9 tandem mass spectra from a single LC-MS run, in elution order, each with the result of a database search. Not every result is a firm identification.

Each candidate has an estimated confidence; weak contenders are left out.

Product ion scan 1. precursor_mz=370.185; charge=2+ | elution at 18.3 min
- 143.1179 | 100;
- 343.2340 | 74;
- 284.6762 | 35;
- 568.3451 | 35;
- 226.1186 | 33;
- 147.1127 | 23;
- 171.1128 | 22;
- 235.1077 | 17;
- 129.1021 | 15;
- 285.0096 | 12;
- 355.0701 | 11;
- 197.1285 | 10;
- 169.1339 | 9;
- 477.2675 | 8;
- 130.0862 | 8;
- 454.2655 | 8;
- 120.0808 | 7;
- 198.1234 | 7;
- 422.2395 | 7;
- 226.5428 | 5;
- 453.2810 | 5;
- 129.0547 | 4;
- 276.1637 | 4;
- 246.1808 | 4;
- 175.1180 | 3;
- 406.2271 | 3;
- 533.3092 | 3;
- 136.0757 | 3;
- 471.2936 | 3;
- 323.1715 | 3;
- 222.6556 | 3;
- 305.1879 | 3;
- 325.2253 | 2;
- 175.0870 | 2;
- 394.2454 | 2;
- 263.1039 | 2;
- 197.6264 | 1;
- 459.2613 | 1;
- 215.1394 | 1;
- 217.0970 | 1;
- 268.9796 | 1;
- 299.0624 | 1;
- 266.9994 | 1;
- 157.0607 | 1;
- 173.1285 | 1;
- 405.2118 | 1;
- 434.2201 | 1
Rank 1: DFATGTK
Confidence: 45%
Next best: another sequence or form - 55%
Identified fragments: 147.1127 -> y1, 235.1077 -> a2, 129.1021 -> y1-18, 477.2675 -> y5, 130.0862 -> y1-17, 120.0808 -> Imm-F, 406.2271 -> y4, 305.1879 -> y3, 263.1039 -> b2, 459.2613 -> y5-18

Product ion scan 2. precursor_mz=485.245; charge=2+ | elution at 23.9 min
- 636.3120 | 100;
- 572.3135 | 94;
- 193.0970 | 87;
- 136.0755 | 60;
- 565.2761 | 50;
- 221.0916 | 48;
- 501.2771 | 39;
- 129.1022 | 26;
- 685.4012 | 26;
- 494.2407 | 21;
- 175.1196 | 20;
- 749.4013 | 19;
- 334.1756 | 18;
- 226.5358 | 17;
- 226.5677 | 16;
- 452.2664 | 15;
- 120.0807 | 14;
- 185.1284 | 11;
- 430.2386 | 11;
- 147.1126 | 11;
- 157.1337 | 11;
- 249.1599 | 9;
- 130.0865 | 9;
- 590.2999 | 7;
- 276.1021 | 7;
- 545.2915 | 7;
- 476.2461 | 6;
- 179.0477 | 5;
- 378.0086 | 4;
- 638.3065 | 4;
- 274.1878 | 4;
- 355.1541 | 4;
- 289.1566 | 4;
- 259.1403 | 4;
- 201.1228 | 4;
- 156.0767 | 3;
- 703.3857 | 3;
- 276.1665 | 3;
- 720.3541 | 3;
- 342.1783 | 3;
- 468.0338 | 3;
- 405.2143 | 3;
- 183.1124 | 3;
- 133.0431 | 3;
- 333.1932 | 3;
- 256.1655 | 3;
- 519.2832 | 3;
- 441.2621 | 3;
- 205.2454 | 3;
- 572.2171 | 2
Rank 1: GYIAAAM(ox)TR
Confidence: 99%
Chemical formula: C41H68N12O13S
Termini: one end was not made by the enzyme
Residues whose order the peaks leave open: G1-Y2, A6-M7
Identified fragments: 636.3120 -> y6, 572.3135 -> y6-64, 193.0970 -> a2, 136.0755 -> Imm-Y, 565.2761 -> y5, 221.0916 -> b2, 501.2771 -> y5-64, 685.4012 -> y7-64, 494.2407 -> y4, 175.1196 -> y1, 749.4013 -> y7, 334.1756 -> b3, 185.1284 -> int(IA), 430.2386 -> y4-64, 157.1337 -> int(IA-28), 476.2461 -> b5, 259.1403 -> y2-17, 276.1665 -> y2, 405.2143 -> b4, 256.1655 -> int(IAA)

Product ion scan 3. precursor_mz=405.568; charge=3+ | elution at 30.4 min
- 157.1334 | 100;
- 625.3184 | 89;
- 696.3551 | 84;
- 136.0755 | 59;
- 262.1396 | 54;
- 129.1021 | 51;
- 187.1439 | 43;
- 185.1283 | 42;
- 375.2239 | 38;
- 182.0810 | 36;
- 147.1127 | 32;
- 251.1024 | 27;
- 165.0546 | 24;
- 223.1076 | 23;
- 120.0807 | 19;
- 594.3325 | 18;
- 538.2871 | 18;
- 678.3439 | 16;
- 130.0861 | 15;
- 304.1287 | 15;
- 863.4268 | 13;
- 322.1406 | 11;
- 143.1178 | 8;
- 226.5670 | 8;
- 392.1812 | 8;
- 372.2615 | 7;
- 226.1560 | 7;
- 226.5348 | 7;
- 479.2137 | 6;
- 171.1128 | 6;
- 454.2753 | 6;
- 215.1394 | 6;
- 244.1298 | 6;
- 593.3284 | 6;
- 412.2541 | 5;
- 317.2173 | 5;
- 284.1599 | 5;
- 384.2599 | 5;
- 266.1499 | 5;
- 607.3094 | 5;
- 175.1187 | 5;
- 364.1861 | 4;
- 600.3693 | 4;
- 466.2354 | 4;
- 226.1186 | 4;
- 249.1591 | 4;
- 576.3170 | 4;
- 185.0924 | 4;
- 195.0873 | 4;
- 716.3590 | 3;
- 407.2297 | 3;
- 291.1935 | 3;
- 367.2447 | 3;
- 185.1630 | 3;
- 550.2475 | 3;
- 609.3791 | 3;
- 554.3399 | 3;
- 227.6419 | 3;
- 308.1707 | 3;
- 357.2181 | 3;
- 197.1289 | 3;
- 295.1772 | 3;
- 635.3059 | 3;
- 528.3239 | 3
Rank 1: not identified

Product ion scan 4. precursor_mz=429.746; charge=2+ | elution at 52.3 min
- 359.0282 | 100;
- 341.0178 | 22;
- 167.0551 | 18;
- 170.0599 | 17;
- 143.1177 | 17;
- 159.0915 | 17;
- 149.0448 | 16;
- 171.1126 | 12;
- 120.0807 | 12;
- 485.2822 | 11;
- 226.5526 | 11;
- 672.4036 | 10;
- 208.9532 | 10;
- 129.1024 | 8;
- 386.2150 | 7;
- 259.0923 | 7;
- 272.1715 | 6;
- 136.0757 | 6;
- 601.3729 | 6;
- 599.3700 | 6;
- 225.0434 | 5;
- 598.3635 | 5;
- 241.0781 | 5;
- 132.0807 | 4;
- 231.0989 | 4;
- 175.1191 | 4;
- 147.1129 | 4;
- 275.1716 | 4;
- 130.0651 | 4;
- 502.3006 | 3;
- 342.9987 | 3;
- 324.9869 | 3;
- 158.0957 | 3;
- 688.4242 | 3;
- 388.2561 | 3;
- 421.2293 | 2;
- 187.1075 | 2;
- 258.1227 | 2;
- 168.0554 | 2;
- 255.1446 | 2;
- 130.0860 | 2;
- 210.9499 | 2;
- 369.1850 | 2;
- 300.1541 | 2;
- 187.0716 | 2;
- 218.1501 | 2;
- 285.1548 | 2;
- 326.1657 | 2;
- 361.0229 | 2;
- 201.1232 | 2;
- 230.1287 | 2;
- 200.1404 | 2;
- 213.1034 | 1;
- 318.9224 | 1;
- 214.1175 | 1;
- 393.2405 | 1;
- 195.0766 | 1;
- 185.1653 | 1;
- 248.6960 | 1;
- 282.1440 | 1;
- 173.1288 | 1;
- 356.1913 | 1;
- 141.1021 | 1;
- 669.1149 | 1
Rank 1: WAVNLGAK
Confidence: 90%
Chemical formula: C40H63N11O10
Termini: one end was not made by the enzyme
Residues whose order the peaks leave open: none
Identified fragments: 159.0915 -> Imm-W, 672.4036 -> y7, 129.1024 -> y1-18, 601.3729 -> y6, 147.1129 -> y1, 275.1716 -> y3, 502.3006 -> y5, 388.2561 -> y4, 421.2293 -> precursor-17^2, 258.1227 -> b2, 130.0860 -> y1-17, 218.1501 -> y2, 201.1232 -> y2-17, 230.1287 -> a2, 200.1404 -> y2-18

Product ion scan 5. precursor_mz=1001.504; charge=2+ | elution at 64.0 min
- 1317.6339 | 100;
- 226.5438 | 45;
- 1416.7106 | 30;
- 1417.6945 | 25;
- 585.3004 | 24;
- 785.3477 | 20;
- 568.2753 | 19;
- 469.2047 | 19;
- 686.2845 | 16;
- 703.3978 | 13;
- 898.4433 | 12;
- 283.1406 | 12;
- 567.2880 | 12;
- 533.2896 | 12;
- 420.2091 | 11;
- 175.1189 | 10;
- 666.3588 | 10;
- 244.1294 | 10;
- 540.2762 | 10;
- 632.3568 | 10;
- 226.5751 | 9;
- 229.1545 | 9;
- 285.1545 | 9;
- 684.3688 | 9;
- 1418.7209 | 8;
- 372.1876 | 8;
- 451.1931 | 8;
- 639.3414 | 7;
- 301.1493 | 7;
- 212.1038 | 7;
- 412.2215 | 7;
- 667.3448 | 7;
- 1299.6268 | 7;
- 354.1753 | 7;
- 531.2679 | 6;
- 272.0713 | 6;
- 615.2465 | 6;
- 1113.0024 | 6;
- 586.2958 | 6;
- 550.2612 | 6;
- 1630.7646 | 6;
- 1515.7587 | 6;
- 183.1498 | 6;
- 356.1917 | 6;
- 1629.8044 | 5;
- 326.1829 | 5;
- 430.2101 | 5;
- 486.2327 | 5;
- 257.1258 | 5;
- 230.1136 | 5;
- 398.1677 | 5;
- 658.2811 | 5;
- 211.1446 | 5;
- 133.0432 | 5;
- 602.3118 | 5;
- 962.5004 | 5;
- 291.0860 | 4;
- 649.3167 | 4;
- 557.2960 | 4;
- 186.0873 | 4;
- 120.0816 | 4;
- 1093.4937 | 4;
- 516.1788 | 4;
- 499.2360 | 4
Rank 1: AGTAANVVPEEC(cam)VAVIGTDK via the M+1 peak
Confidence: 99%
Chemical formula: C84H141N23O31S
Residues whose order the peaks leave open: A1-T3, P9-E11, C12-V13, G17-K20
Identified fragments: 1317.6339 -> y12, 1416.7106 -> y13, 585.3004 -> b7, 568.2753 -> b7-17, 469.2047 -> b6-17, 686.2845 -> int(PEEC(cam)VA), 703.3978 -> y7, 283.1406 -> b4-18, 567.2880 -> b7-18, 533.2896 -> y5, 420.2091 -> y4, 666.3588 -> b8-18, 244.1294 -> y2-18, 632.3568 -> y6, 285.1545 -> int(ANV), 684.3688 -> b8, 372.1876 -> b5, 301.1493 -> b4, 212.1038 -> b3-18, 667.3448 -> b8-17, 1299.6268 -> y12-18, 354.1753 -> b5-18, 615.2465 -> int(PEEC(cam)V), 1515.7587 -> y14, 356.1917 -> int(AANV), 1629.8044 -> y15, 430.2101 -> int(C(cam)VAV), 486.2327 -> b6, 257.1258 -> int(AAN), 230.1136 -> b3, 133.0432 -> Imm-C(cam), 962.5004 -> y9, 186.0873 -> int(AN), 516.1788 -> int(PEEC(cam))

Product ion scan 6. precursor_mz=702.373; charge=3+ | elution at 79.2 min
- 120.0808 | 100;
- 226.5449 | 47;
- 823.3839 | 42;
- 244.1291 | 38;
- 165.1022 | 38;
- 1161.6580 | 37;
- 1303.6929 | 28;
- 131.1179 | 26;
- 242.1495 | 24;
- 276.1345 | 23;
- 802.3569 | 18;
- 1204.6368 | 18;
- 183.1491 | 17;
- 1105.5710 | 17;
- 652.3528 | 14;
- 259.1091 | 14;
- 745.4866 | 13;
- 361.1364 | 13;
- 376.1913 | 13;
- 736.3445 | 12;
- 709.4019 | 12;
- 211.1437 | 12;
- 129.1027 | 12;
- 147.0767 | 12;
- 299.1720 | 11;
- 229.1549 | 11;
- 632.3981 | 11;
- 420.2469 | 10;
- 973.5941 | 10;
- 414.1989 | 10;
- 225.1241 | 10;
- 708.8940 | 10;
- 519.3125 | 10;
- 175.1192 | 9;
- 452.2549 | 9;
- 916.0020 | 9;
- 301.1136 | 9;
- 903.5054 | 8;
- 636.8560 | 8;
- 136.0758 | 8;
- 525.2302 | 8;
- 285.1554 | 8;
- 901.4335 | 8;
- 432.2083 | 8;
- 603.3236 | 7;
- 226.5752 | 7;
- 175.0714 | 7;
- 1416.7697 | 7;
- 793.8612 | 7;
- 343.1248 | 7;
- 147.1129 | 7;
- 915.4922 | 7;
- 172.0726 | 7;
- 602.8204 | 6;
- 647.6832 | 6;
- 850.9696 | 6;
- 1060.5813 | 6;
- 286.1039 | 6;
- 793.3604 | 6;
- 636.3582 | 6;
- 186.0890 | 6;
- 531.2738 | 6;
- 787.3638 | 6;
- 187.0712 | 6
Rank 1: FQEGNLIVVSDIRFDKPQ
Confidence: 99%
Chemical formula: C95H149N25O29
Termini: one end was not made by the enzyme
Residues whose order the peaks leave open: F1-Q2, G4-L6, S10-D11, I12-K16
Identified fragments: 120.0808 -> Imm-F, 244.1291 -> y2, 1303.6929 -> y11, 276.1345 -> b2, 1204.6368 -> y10, 1105.5710 -> y9, 652.3528 -> y11^2, 259.1091 -> b2-17, 709.4019 -> y12^2 13C, 147.0767 -> y1, 414.1989 -> int(EGNL), 708.8940 -> y12^2, 452.2549 -> y7^2, 916.0020 -> y16^2 13C, 301.1136 -> int(EGN), 903.5054 -> y7, 285.1554 -> int(GNL), 603.3236 -> y10^2 13C, 1416.7697 -> y12, 915.4922 -> y16^2, 602.8204 -> y10^2, 850.9696 -> y15^2

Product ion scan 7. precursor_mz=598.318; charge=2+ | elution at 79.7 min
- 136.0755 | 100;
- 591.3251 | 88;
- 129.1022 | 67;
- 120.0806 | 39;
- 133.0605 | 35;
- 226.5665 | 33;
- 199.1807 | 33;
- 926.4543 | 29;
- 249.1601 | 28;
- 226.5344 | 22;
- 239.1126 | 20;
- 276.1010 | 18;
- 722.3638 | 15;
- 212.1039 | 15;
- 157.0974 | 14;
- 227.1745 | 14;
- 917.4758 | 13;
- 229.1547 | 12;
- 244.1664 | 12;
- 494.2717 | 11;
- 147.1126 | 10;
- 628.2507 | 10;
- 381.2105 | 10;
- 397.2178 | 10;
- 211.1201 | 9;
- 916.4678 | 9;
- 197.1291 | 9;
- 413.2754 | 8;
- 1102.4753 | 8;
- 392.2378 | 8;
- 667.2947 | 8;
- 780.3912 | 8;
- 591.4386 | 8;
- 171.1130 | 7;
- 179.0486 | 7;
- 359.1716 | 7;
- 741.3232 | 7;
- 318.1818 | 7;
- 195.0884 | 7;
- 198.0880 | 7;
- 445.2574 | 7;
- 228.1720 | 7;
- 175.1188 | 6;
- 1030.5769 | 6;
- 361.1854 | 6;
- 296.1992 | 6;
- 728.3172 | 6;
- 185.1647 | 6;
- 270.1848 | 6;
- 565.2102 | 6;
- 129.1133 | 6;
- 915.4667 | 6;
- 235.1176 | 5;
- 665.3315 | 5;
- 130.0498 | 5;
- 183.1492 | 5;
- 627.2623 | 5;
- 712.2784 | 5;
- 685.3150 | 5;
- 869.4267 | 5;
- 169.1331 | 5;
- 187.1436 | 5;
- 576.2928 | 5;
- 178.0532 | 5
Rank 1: GVIGFMPPHLQ
Confidence: 99%
Chemical formula: C56H86N14O13S
Termini: one end was not made by the enzyme
Residues whose order the peaks leave open: G1-V2, H9-Q11
Identified fragments: 591.3251 -> y5, 129.1022 -> a2, 120.0806 -> Imm-F, 926.4543 -> y8, 722.3638 -> y6, 157.0974 -> b2, 494.2717 -> y4, 397.2178 -> y3, 318.1818 -> int(IGF), 445.2574 -> int(PPHL), 270.1848 -> b3, 130.0498 -> y1-17, 869.4267 -> y7

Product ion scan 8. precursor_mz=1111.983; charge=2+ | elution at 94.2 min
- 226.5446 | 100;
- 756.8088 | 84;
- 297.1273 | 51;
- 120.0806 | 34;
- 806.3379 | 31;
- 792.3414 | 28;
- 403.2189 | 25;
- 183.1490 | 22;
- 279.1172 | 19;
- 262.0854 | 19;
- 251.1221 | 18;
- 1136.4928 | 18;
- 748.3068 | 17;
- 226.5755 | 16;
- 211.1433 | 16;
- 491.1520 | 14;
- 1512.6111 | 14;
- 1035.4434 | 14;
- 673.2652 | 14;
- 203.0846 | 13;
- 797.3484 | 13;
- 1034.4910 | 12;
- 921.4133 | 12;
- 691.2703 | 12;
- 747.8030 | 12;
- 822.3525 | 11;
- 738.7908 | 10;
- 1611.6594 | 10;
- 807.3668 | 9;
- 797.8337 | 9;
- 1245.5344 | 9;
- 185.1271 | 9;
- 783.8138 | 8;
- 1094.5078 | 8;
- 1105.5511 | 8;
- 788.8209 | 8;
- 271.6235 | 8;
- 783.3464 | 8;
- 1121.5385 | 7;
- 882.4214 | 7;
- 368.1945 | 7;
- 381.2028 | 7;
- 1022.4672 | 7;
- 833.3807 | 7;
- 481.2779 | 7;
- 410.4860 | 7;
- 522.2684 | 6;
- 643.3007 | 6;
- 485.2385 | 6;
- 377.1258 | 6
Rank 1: TC(cam)NDTVSKETSSSDVIAMFM
Confidence: 90%
Chemical formula: C90H147N23O36S3
Termini: one end was not made by the enzyme
Residues whose order the peaks leave open: T1-C2, N3-D4, T5-V6, S7-E9, S11-D14, I16-M18, F19-M20
Identified fragments: 756.8088 -> b14^2, 297.1273 -> y2, 120.0806 -> Imm-F, 806.3379 -> b15^2, 279.1172 -> y2-18, 262.0854 -> b2, 1136.4928 -> b10, 748.3068 -> b14-17^2, 491.1520 -> b4, 1512.6111 -> b14, 1035.4434 -> b9, 673.2652 -> b6-18, 203.0846 -> int(AM), 797.3484 -> b15-18^2, 691.2703 -> b6, 747.8030 -> b14-18^2, 1611.6594 -> b15, 807.3668 -> y15-18^2, 797.8337 -> b15-17^2, 185.1271 -> int(IA)

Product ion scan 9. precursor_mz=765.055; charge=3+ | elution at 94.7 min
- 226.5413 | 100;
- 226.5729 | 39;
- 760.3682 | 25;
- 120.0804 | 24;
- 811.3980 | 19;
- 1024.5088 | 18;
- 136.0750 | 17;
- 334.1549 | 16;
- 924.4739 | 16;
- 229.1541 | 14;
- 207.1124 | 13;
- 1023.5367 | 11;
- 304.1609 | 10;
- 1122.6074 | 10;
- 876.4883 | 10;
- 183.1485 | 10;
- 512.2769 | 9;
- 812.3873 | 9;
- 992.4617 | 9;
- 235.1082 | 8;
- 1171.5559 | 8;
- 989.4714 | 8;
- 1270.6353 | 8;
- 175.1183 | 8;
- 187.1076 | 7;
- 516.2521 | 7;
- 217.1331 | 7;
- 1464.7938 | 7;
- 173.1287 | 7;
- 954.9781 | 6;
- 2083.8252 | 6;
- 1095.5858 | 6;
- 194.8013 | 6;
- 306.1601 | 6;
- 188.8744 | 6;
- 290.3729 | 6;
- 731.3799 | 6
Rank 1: REPEIGEIVVFYTPFPDER
Confidence: 90%
Chemical formula: C106H157N25O32
Termini: one end was not made by the enzyme
Residues whose order the peaks leave open: R1-E7, F11-T13, P14-D17
Identified fragments: 760.3682 -> y6, 120.0804 -> Imm-F, 811.3980 -> b7, 136.0750 -> Imm-Y, 924.4739 -> b8, 1023.5367 -> b9, 304.1609 -> y2, 1122.6074 -> b10, 512.2769 -> b9^2, 1171.5559 -> y9, 1270.6353 -> y10, 175.1183 -> y1

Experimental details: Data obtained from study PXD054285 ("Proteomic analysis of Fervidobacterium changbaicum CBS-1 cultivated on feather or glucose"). Sample species: Fervidobacterium changbaicum. The sample: strain: CBS-1; genome: CP026721. Enzyme used for proteolysis: trypsin. The experiment used Orbitrap Exploris 480 as its mass spectrometer.